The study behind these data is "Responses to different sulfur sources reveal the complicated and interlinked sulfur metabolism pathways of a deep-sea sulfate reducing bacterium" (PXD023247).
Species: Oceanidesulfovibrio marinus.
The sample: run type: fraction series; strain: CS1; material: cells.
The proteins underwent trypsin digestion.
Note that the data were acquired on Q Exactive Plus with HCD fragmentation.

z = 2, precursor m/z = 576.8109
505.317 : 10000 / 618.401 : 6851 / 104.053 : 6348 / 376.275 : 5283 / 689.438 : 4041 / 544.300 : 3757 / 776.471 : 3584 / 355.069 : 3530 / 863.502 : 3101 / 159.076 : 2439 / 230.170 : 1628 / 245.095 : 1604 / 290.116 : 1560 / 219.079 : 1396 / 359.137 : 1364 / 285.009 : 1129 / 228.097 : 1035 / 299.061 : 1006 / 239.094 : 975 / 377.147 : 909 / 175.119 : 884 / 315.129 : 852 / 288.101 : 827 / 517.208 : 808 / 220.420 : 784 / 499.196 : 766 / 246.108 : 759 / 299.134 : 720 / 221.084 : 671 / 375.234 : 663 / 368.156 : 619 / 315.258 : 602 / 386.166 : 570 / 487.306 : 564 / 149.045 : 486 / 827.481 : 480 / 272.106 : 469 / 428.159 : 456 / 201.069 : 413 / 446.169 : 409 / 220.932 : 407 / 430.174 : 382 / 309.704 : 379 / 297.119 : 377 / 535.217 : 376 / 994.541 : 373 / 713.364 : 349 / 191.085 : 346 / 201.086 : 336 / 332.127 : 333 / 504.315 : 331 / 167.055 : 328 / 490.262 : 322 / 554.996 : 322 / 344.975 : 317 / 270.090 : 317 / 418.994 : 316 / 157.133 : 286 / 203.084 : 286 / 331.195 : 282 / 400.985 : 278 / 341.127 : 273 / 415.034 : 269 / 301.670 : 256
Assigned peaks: y1 at 376.275, y2 at 505.317, y3 at 618.401, y4 at 689.438, y5 at 776.471, y6 at 863.502, y7 at 994.541, b2 at 159.076, b3 at 290.116, b4 at 377.147, b6 at 535.217, y2-H2O at 487.306, b3-H2O at 272.106, b4-H2O at 359.137, b5-H2O at 446.169, b6-H2O at 517.208, int MS-CO at 191.085, int MS-H2O at 201.069, int AM at 203.084, int MS at 219.079, int SSA-H2O at 228.097, int SSA at 246.108, Imm-M at 104.053, cleaved tag at 230.170
First choice: SAMSSAIEK(tmt) - 0.99
Mods: a TMT 6/10/11-plex tag on K9
Molecular formula: C45[13C]4H86N11[15N]O17S
Monoisotopic mass: 1151.6059 Da
Bond coverage: 7 of 8
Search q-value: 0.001
From protein: OmpA-like domain-containing protein (DQK91_12675, A0A6P1ZG84)
Taxon: Oceanidesulfovibrio marinus
Neutral mass: 1151.607 Da